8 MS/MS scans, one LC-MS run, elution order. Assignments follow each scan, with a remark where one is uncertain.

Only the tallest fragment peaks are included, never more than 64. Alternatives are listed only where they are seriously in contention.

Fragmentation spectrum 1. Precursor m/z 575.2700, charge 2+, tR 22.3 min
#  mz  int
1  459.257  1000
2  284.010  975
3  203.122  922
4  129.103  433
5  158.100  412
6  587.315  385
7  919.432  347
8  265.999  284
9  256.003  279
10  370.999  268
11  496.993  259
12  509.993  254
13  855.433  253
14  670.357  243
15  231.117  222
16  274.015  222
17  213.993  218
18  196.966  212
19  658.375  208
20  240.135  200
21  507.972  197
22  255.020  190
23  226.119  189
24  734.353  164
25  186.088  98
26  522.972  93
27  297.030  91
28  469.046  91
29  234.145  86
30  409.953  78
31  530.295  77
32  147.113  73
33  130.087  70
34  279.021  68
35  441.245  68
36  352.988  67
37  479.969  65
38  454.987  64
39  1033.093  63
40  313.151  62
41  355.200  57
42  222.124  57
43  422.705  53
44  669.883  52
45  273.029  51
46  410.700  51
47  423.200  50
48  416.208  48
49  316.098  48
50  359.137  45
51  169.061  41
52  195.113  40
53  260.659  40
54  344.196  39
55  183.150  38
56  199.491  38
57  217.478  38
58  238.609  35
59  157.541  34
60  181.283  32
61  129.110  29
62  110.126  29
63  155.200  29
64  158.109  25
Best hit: MVGQM[Oxidation]GAPQSK
Confidence: very likely
Runners-up: none found
Fragment annotation: y1-18 (129.10) | y1-17 (130.09) | y1 (147.11) | a2 (203.12) | internal-GAP (226.12) | b2 (231.12) | y2 (234.15) | internal-PQS (313.15) | y3-18 (344.20) | y8-18^2 (422.71) | y4-18 (441.25) | y4 (459.26) | y5 (530.30) | y6 (587.32) | y7-64 (670.36) | y7 (734.35) | y9-64 (855.43) | y9 (919.43)

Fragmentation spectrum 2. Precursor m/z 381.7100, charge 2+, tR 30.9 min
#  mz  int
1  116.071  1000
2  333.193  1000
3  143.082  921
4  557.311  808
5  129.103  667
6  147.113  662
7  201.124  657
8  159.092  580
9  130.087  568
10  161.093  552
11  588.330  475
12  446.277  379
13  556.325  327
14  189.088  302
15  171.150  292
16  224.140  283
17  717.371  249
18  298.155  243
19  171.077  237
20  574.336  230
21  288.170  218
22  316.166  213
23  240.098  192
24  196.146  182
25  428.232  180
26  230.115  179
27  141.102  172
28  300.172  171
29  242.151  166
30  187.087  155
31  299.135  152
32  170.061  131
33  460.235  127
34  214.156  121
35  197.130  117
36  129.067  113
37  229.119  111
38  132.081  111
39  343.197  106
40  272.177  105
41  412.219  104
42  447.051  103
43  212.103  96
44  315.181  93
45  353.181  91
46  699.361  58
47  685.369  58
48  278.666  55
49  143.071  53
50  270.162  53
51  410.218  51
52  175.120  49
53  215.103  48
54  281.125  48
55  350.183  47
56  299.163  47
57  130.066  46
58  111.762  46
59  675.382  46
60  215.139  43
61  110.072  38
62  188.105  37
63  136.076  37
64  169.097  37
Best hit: STQLWK
Confidence: near certain
Runners-up: none found
Fragment annotation: y1-18 (129.10) | y1-17 (130.09) | y1 (147.11) | imm. W (159.09) | a2 (161.09) | b2-18 (171.08) | b2 (189.09) | b3-18 (299.14) | y2-18 (315.18) | y2-17 (316.17) | y2 (333.19) | internal-TQL (343.20) | b4-18 (412.22) | internal-QLW (428.23) | y3 (446.28) | y4-18 (556.33) | y4-17 (557.31) | y4 (574.34) | y5 (675.38)

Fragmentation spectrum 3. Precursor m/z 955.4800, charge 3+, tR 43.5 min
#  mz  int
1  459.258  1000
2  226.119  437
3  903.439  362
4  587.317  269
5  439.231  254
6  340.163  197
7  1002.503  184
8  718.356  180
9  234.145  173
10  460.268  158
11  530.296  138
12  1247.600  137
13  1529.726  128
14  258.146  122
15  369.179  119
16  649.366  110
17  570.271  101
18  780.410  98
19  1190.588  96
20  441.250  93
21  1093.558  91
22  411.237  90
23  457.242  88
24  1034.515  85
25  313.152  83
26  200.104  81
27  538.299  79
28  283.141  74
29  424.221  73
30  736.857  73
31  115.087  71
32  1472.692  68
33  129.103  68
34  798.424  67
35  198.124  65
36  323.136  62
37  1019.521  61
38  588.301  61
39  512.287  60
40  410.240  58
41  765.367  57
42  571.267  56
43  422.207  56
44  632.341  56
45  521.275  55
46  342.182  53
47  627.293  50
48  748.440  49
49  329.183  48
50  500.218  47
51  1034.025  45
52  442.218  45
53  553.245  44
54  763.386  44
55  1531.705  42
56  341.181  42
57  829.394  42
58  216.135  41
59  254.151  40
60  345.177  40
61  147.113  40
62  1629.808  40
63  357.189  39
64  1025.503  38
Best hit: AQTGVMPLPQNVVGPQGGMVGQMGAPQSK
Confidence: near certain
Runners-up: none found
Fragment annotation: y1-18 (129.10) | y1 (147.11) | internal-PQ-28 (198.12) | b2 (200.10) | y2-18 (216.14) | internal-PQ (226.12) | y2 (234.15) | internal-VGP (254.15) | internal-TGV (258.15) | b3-18 (283.14) | internal-PQS (313.15) | b4-18 (340.16) | y3-17 (345.18) | b5-18 (439.23) | y4-18 (441.25) | b5 (457.24) | y4 (459.26) | y5-18 (512.29) | y5 (530.30) | internal-PQNVV (538.30) | b6-18 (570.27) | y6 (587.32) | internal-PLPQNV (649.37) | y7 (718.36) | y15^2 (736.86) | y16^2 (765.37) | b8-18 (780.41) | b8 (798.42) | y8-17 (829.39) | y9 (903.44) | y10 (1002.50) | y21-17^2 (1025.50) | y13 (1247.60) | y15 (1472.69) | y16 (1529.73)

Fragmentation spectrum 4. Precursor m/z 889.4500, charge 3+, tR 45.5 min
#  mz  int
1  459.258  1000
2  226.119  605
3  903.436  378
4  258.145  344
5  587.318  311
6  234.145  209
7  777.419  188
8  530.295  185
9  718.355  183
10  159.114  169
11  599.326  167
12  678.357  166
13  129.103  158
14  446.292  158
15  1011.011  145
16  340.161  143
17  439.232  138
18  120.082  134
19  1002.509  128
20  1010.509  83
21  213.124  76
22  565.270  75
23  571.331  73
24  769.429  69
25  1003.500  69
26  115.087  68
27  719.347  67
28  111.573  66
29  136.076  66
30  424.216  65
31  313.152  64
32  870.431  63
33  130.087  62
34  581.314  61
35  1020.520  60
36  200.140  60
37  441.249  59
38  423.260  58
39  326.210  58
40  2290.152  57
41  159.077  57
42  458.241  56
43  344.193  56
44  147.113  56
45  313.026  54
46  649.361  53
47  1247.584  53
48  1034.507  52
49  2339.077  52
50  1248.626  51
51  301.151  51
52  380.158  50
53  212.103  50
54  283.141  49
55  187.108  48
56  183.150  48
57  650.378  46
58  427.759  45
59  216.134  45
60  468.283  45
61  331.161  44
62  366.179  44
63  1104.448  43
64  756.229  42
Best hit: TGVMPLPQNVVGPQGGMVGQMGAPQSK isolated at M+1
Confidence: likely
Runners-up: none found
Fragment annotation: y1-18 (129.10) | y1-17 (130.09) | y1 (147.11) | b2 (159.08) | y2-18 (216.13) | internal-PQ (226.12) | y2 (234.15) | b3 (258.15) | internal-GPQ (283.14) | internal-PQS (313.15) | internal-PQN (340.16) | y3-18 (344.19) | internal-PQNV (439.23) | y4-18 (441.25) | y4 (459.26) | y5 (530.30) | a6 (571.33) | b6-18 (581.31) | y6 (587.32) | b6 (599.33) | y7 (718.36) | y9 (903.44) | y10 (1002.51) | b10-17 (1020.52) | y13 (1247.58)

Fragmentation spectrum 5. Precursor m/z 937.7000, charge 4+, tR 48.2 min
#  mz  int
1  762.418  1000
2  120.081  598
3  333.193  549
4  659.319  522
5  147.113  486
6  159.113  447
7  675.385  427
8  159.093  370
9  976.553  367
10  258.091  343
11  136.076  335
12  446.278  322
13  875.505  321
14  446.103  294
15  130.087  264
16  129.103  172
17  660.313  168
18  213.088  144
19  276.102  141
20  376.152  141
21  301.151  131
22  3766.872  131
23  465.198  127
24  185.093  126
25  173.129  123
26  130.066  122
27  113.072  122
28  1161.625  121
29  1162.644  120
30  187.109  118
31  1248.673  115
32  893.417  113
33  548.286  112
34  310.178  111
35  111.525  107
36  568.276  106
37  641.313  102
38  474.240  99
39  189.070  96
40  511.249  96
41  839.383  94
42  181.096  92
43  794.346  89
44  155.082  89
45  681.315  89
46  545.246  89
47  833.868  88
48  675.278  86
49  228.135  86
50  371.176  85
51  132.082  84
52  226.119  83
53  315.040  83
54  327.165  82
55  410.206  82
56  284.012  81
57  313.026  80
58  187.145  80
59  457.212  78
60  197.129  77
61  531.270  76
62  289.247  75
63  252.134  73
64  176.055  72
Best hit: GMSISSATPTAGFGQPSSTTAGWSGSSSGQTLSTQLWK isolated at M+1
Confidence: very likely
Runners-up: none found
Fragment annotation: imm. F (120.08) | y1-18 (129.10) | y1-17 (130.09) | y1 (147.11) | imm. W (159.09) | internal-PS (185.09) | b2 (189.07) | internal-QP (226.12) | b3-18 (258.09) | b3 (276.10) | internal-PTAG (327.17) | y2 (333.19) | b4-18 (371.18) | y3 (446.28) | internal-PTAGF (474.24) | b6-18 (545.25) | y5 (675.39) | y6 (762.42) | y7 (875.51) | y8 (976.55) | y10 (1161.63) | y11 (1248.67)

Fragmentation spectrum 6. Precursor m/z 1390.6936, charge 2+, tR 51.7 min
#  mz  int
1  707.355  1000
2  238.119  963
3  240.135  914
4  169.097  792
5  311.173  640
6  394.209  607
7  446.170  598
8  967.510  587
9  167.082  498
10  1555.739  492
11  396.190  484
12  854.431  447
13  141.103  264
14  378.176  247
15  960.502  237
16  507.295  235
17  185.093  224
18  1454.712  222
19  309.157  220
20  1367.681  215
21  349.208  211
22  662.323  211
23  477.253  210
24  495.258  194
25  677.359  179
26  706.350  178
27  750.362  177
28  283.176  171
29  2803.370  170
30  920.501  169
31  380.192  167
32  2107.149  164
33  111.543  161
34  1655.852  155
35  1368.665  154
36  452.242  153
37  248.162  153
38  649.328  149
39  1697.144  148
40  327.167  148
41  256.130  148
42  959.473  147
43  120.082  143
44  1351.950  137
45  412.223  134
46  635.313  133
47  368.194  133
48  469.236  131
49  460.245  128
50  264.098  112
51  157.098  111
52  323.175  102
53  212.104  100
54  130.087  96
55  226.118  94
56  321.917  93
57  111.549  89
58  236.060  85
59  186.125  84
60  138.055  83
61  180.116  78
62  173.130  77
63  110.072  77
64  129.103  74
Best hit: GTPSAPAAATLSTVTSGDLDLFTEQTTK
Confidence: very likely
Runners-up: none found
Fragment annotation: imm. F (120.08) | y1-18 (129.10) | y1-17 (130.09) | b3-18 (238.12) | internal-APA (240.14) | y2 (248.16) | b3 (256.13) | internal-APAA (311.17) | internal-SAPA (327.17) | y3 (349.21) | b5-18 (396.19) | internal-PAAAT (412.22) | y4-17 (460.25) | internal-PSAPAA (495.26) | b8-18 (635.31) | b9-18 (706.35) | y6 (707.36) | y7 (854.43) | b11-18 (920.50) | y8 (967.51) | y12 (1367.68) | y13 (1454.71) | y14 (1555.74)

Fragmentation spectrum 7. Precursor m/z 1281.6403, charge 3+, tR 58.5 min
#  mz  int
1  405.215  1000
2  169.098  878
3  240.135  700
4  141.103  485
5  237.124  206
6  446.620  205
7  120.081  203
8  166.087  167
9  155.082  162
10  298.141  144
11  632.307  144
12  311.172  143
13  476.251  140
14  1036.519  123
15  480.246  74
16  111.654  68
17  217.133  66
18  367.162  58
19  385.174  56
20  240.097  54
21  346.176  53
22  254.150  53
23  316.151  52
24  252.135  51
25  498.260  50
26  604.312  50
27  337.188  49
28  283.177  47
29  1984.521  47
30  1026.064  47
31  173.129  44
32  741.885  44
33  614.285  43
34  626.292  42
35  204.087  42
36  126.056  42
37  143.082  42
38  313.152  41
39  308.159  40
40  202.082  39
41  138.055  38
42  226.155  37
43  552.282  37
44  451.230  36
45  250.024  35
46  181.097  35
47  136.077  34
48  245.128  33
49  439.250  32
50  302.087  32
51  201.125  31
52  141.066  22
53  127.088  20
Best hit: DSILSLYGTGTIQQQSTPGVFMGPTNIPFTSQAPAAF
Confidence: toss-up
Runners-up: none found
Fragment annotation: imm. F (120.08) | imm. Y (136.08) | y1 (166.09) | y2 (237.12) | internal-APA (240.14) | internal-PGV (254.15) | b3-18 (298.14) | y3 (308.16) | internal-APAA (311.17) | internal-PTN (313.15) | b3 (316.15) | internal-PFT (346.18) | y4 (405.22) | y5 (476.25) | b5-18 (498.26) | y6 (604.31) | internal-PFTSQA (632.31) | y10 (1036.52)

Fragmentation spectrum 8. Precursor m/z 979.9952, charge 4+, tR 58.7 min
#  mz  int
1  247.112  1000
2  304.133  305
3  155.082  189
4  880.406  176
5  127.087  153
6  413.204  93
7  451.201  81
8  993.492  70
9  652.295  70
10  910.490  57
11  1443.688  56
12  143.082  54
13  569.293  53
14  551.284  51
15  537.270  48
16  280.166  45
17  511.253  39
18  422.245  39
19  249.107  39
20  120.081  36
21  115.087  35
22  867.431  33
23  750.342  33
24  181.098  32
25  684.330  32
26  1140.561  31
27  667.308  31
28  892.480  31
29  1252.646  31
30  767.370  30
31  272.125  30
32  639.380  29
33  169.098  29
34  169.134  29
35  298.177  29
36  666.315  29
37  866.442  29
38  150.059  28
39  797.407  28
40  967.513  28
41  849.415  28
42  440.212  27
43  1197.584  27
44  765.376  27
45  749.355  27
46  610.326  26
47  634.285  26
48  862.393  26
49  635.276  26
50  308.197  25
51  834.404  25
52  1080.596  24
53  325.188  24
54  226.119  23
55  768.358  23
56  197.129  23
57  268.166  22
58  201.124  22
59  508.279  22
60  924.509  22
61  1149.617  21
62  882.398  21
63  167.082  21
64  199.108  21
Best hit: AAEPTVDLLGLDGPAVAPVTNGNTTVPPLNDDLDIFGPM
Confidence: very likely
Runners-up: none found
Fragment annotation: a2 (115.09) | imm. F (120.08) | internal-GP-28 (127.09) | b2 (143.08) | y1 (150.06) | internal-GP (155.08) | internal-PA (169.10) | internal-PV-28 (169.13) | internal-PT-18 (181.10) | internal-PV (197.13) | internal-PT (199.11) | internal-TV (201.12) | internal-GPA (226.12) | y2 (247.11) | internal-PAV (268.17) | b3 (272.13) | internal-PTV-18 (280.17) | internal-PTV (298.18) | y3 (304.13) | internal-PPL (308.20) | internal-PLN (325.19) | internal-PTVD (413.20) | internal-PLND (440.21) | y4 (451.20) | internal-PPLND (537.27) | b6-18 (551.28) | b6 (569.29) | internal-PPLNDD (652.30) | b7-18 (666.32) | b8 (797.41) | b9-18 (892.48) | b9 (910.49) | b10 (967.51) | b11 (1080.60) | b13 (1252.65) | y13 (1443.69)

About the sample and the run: The sample derives from Homo sapiens. The method of fragmentation was HCD.